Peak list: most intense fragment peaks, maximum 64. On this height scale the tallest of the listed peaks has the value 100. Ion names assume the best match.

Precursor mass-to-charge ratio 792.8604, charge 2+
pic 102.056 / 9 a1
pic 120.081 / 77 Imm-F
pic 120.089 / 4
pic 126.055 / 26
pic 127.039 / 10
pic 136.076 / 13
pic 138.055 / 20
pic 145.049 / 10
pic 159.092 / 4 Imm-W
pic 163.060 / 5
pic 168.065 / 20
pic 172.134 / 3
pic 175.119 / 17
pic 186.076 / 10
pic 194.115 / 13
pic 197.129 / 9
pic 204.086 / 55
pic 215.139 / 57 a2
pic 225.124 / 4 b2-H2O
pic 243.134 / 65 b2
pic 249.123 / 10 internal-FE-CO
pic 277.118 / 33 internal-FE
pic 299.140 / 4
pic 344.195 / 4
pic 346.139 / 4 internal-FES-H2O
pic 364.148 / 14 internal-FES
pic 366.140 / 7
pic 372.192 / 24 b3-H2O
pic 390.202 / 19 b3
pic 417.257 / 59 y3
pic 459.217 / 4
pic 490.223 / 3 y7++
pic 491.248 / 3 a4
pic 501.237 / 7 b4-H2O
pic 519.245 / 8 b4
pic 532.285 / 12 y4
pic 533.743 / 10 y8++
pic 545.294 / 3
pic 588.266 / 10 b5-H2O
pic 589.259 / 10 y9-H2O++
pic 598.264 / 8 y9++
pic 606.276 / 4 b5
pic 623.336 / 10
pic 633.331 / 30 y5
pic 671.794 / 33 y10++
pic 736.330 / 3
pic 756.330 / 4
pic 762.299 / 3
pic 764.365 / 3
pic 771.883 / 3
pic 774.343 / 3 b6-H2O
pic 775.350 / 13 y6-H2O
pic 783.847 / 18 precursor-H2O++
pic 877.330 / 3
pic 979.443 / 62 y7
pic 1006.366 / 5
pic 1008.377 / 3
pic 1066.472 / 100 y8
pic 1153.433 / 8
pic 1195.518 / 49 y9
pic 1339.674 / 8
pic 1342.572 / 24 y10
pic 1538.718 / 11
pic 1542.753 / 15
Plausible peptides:
* ELFESWC(cam)TDKRN, very high
Molecular formula: C68H101N19O23S; Matched intensity: 71%; Backbone bonds with an ion: 7 of 11; Source protein: Cleavage and polyadenylation specificity factor subunit 3 (CPSF3, Q9UKF6); Protein positions: 339-350; Order not fixed by the main ion series: E1-L2, W6-C7, K10-N12

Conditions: Source organism: Homo sapiens. Sample conditions: strain: Jurkat; extract: K-GG peptide immunoprecipitation; method: SILAC triple labelling (light/medium/heavy), basic reversed-phase fractionation; fraction: basic reversed-phase fraction 5. Fragmentation mode: HCD.